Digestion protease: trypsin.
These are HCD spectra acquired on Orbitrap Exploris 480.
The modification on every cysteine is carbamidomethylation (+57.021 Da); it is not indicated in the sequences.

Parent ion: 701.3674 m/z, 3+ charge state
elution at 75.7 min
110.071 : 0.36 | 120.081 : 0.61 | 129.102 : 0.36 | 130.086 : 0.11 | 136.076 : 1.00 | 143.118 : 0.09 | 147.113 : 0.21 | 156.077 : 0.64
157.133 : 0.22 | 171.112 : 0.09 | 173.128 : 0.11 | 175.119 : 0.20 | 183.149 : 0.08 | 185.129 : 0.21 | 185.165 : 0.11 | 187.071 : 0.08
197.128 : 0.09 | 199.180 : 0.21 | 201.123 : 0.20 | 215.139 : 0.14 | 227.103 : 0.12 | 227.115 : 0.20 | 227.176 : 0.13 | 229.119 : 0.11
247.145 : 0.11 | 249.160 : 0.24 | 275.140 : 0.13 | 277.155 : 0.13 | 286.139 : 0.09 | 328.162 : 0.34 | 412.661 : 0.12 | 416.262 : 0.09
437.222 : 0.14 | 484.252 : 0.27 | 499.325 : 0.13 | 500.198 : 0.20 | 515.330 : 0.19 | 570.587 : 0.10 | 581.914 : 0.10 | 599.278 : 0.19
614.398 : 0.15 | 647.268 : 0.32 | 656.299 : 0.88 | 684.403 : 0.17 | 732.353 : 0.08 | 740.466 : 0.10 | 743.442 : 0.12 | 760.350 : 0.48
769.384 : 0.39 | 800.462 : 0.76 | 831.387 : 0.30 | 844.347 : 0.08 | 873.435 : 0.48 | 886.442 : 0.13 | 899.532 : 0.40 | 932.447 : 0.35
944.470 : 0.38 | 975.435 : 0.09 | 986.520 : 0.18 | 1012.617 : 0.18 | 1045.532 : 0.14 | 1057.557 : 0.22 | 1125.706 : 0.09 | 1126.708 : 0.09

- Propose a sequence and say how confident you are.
  IAPESGEFIIIYLGDGVTAH, high

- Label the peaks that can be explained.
  156.077	y1
227.115	y2
328.162	y3
484.252	y5
599.278	y6
656.299	y7
769.384	y8
932.447	y9
1045.532	y10
185.129	b2
831.387	b8
944.470	b9
1057.557	b10
157.133	a2
143.118	int. LG-CO
171.112	int. LG
173.128	int. VT-CO
187.071	int. GE
199.180	int. II-CO
201.123	int. VT
227.103	int. PE
227.176	int. II
249.160	int. IY-CO
277.155	int. IY
286.139	int. LGD
500.198	int. PESGE
647.268	int. PESGEF
110.071	immonium H
120.081	immonium F
136.076	immonium Y

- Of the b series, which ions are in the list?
  b2, b8, b9 and b10.

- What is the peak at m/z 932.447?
  The ion at m/z 932.447 is y9, corresponding to the last 9 residues (YLGDGVTAH), charge 1+.

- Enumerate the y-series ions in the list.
  y1, y2, y3, y5, y6, y7, y8, y9 and y10.

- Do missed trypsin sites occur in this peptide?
  Missed cleavages: none.